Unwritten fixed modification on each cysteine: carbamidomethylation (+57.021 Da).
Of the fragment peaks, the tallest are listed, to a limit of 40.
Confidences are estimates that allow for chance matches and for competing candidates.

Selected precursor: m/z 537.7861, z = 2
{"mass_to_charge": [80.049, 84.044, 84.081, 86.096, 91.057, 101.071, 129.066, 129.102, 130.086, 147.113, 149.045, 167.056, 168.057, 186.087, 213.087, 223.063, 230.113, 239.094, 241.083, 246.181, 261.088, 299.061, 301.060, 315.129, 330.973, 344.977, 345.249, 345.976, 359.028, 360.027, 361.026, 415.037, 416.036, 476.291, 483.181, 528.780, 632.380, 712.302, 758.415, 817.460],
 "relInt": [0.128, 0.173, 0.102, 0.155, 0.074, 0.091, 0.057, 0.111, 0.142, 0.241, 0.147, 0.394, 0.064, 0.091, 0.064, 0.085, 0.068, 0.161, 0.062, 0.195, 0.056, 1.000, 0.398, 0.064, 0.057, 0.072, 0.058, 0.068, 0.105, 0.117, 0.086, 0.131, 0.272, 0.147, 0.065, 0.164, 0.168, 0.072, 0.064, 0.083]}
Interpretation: QEGQGVMVVK
Conf.: very high, 99%
PTMs: none
Molecular formula: C45H79N13O15S
Monoisotopic mass: 1073.5539 Da
Precursor error: +3.5 ppm
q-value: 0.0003
Precursor neutral mass: 1073.558 Da
Order taken from the database: Q1-E2, G5-V6
Marked peaks:
y1+	147.113
y2+	246.181
imm E-H2O	84.044
y6+	632.380
precursor-H2O++	528.780
y4+	476.291
y1-NH3+	130.086
y1-H2O+	129.102
imm K-NH3	84.081
a1+	101.071
y8+	817.460
b7-H2O+	712.302
a2+	230.113
b5-NH3+	483.181
b3+	315.129
b2-NH3+	241.083
y3+	345.249

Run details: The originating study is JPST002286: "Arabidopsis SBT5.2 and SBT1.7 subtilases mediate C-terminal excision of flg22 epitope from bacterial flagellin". The sample: organism: Arabidopsis thaliana; strain: Columbia; material: native 2D gel piece of submerged culture medium; genotype: wild type; medium: B5 liquid medium with 1% sucrose; extract: in-gel Lys-C/trypsin digest. Digested with trypsin. Fragment spectra were generated by HCD and measured on Q Exactive.